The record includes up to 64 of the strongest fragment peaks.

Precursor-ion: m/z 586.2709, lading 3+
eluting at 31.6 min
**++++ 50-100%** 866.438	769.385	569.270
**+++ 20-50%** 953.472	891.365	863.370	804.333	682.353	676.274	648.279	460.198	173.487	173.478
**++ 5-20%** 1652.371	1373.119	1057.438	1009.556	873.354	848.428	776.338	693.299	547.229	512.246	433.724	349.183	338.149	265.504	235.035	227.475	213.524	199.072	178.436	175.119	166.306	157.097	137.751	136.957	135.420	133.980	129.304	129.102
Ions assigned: [(175.119, "y1 +R"), (349.183, "y3 +SS"), (512.246, "y4 +Y"), (569.270, "y5 +G"), (682.353, "y6 +I"), (769.385, "y7 +S"), (866.438, "y8 +P"), (433.724, "y8(2+)"), (953.472, "y9 +S"), (460.198, "b4"), (547.229, "b5 +S"), (676.274, "b6 +E"), (804.333, "b7 +Q"), (891.365, "b8 +S"), (848.428, "y8-H2O"), (873.354, "b8-H2O"), (1057.438, "b10-H2O"), (648.279, "a6"), (776.338, "a7"), (863.370, "a8")]
Assignment: GRMDSEQSPSIGYSSR
Probability correct: 99%
Close rivals: none
Modified residues: none; Molecular formula: C70H113N23O28S; Calculated monoisotopic mass: 1755.7846 Da; Backbone bonds with an ion: 11 of 15; Protein: Endoribonuclease Dicer (DICER1, Q9UPY3); Residues: 1273-1288

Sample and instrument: Derived from Homo sapiens. The sample: strain: HEK293 (PKR suppressed); material: cells; time: 48 h after transfection; extract: GFP-Trap pull-down, tryptic digest. Peptides were produced with trypsin as the protease. Tandem mass spectra were obtained on Orbitrap Fusion.